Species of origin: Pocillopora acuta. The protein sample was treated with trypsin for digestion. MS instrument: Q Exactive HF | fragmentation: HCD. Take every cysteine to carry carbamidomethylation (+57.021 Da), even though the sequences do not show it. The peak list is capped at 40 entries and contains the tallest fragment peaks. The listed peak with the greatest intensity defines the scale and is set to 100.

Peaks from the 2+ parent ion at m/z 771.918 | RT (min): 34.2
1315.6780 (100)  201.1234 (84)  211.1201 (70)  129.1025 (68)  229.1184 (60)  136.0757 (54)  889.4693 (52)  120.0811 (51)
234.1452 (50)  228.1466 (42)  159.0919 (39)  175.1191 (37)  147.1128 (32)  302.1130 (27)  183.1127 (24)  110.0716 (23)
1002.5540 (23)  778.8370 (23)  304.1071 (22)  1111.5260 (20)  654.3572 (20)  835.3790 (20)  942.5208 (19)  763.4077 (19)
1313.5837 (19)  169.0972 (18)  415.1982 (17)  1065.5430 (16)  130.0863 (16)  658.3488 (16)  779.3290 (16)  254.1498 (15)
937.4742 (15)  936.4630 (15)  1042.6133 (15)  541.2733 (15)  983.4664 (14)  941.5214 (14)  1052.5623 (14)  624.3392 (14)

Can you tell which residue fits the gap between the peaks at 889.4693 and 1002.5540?
Observed difference: 113.0847. Matching residue: leucine or isoleucine (L/I). Residue mass: 113.0841.

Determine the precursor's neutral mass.
That works out to 1541.821 Da: (m/z − 1.00728) × 2.

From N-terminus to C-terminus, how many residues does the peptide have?
The peptide is 13 residues long.

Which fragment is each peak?
1315.6780 = y11; 211.1201 = b2-NH3; 889.4693 = y7; 120.0811 = immonium F; 228.1466 = b2; 159.0919 = immonium W; 175.1191 = y1; 1002.5540 = y8; 654.3572 = b6; 763.4077 = p-NH3²⁺; 1065.5430 = b9; 658.3488 = y11²⁺; 541.2733 = b5

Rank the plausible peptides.
ARPSELPWQVGFR
Confidence: 0.99
Close rivals: none found

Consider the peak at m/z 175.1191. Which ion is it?
The peak at m/z 175.1191 belongs to y1, i.e. the last residue (R), charge 1+.

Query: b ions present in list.
b2, b5, b6 and b9.